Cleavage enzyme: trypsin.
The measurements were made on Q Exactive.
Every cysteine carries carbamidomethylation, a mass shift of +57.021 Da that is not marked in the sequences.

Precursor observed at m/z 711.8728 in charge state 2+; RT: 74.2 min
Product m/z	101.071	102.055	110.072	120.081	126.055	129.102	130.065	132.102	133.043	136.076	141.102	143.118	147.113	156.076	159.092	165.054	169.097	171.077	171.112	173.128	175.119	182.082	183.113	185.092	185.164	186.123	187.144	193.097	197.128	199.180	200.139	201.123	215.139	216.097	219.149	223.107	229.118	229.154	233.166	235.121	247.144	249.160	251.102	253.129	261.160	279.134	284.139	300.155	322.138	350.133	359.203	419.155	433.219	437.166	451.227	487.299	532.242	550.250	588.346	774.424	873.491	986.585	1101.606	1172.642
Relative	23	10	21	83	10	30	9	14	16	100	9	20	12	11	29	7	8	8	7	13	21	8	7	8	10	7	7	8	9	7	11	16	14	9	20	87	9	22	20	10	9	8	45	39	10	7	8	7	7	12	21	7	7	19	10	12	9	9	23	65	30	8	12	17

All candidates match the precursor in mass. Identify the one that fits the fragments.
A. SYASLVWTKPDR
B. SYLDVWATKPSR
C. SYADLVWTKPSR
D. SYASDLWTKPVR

Answer: C
Matched b and y ions per candidate: 5 for A, 6 for B, 13 for C and 5 for D.

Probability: 99%
Ions assigned:
175.119: y1
359.203: y3
487.299: y4
588.346: y5
774.424: y6
873.491: y7
986.585: y8
1101.606: y9
1172.642: y10
251.102: b2
322.138: b3
437.166: b4
550.250: b5
419.155: b4-H2O
532.242: b5-H2O
223.107: a2
185.092: internal-PS
201.123: internal-DL-CO
229.118: internal-DL
300.155: internal-ADL
350.133: internal-YAD
136.076: Imm-Y
159.092: Imm-W